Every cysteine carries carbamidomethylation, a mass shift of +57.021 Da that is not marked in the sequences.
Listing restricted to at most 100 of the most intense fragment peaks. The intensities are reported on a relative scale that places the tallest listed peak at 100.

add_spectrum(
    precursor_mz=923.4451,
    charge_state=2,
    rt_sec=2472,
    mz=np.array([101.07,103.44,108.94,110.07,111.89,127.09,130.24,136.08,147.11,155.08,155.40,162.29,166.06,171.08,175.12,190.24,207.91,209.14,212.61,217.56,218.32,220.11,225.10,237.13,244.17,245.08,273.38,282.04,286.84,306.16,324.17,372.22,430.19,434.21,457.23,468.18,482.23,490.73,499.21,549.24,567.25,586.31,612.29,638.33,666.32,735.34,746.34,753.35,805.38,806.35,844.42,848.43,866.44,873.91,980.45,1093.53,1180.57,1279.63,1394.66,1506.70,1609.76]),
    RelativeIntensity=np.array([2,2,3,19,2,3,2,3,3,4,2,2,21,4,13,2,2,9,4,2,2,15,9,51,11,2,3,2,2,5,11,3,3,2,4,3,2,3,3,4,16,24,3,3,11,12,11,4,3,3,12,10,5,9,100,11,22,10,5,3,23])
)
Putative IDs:
* VHSQDVSIPHCPAGWR: 99%
Mods: only the fixed ones | Elemental formula: C80H120N26O23S | Precursor mass error: +0.9 ppm | Cleavages seen: 11 of 15 | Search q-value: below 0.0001 | Termini: one end was not made by the enzyme | Stretches of unproven order: P9-H10, P12-W15
Labelled peaks:
101.07 → imm. Q
110.07 → imm. H
175.12 → y1
209.14 → a2
225.10 → internal HS
237.13 → b2
306.16 → b3-H2O
324.17 → b3
430.19 → internal SQDV
434.21 → b4-H2O
468.18 → internal HSQD
490.73 → y8^2
549.24 → b5-H2O
567.25 → b5
586.31 → y5
638.33 → a6
666.32 → b6
735.34 → b7-H2O
746.34 → y6
753.35 → b7
805.38 → y14^2
848.43 → b8-H2O
866.44 → b8
873.91 → y15^2
980.45 → y8
1093.53 → y9
1180.57 → y10
1279.63 → y11
1394.66 → y12
1609.76 → y14

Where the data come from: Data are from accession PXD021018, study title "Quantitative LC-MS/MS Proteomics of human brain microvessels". Source species: Homo sapiens. Proteolysis was carried out with trypsin. Precursors were fragmented using HCD; instrument: Q Exactive HF.